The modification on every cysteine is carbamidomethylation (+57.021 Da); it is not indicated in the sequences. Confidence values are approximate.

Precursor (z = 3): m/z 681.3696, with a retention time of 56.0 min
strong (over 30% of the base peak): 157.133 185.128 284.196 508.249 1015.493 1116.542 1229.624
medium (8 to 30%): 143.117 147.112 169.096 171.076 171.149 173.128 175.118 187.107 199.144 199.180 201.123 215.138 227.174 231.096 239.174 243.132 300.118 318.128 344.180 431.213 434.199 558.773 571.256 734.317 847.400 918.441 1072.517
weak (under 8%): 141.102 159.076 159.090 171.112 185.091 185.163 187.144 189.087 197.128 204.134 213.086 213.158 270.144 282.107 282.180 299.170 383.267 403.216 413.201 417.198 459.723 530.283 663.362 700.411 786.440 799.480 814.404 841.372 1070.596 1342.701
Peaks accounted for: 175.118 -> y1 +R | 434.199 -> y4 +GSD | 571.256 -> y5 +H | 734.317 -> y6 +Y | 847.400 -> y7 +L | 918.441 -> y8 +A | 459.723 -> y8++ | 1015.493 -> y9 +P | 508.249 -> y9++ | 1116.542 -> y10 +T | 558.773 -> y10++ | 1229.624 -> y11 +I | 1342.701 -> y12 +I | 185.128 -> b2 +AL | 284.196 -> b3 +V | 383.267 -> b4 +V | 157.133 -> a2 | 141.102 -> internal PA-CO | 169.096 -> internal PA | 171.076 -> internal ST-H2O | 171.149 -> internal VV-CO | 185.163 -> internal LV-CO | 187.107 -> internal VS | 187.144 -> internal IT-CO | 189.087 -> internal ST | 197.128 -> internal IT-H2O | 199.144 -> internal VV | 199.180 -> internal II-CO | 213.086 -> internal TE-H2O | 213.158 -> internal LV | 215.138 -> internal IT | 227.174 -> internal II | 231.096 -> internal TE | 243.132 -> internal EI | 270.144 -> internal TPA | 282.180 -> internal PAL | 300.118 -> internal STE-H2O | 318.128 -> internal STE | 344.180 -> internal TEI | 417.198 -> internal VSTE | 431.213 -> internal STEI
Proposed sequence: ALVVSTEIITPALYHGSDR (firm)
Modified residues: none | Calculated mass: 2041.0844 Da | Error: +1.3 ppm | Intensity explained: 82% | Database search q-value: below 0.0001 | Protein: 3-ketoacyl-CoA synthase (kas, Q2TNU6) | Residues: 311-329 | Protein's organism: Phaeodactylum tricornutum | Observed mass: 2041.087 Da

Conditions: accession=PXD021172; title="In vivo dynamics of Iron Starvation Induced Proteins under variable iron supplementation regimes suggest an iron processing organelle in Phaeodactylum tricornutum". Sample organism: Phaeodactylum tricornutum. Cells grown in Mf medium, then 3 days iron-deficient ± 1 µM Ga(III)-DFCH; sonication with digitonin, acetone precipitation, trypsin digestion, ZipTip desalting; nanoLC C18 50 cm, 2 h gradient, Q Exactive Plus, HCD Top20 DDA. Sample conditions: material: cells. The proteins were cleaved with trypsin. Acquired on Q Exactive Plus.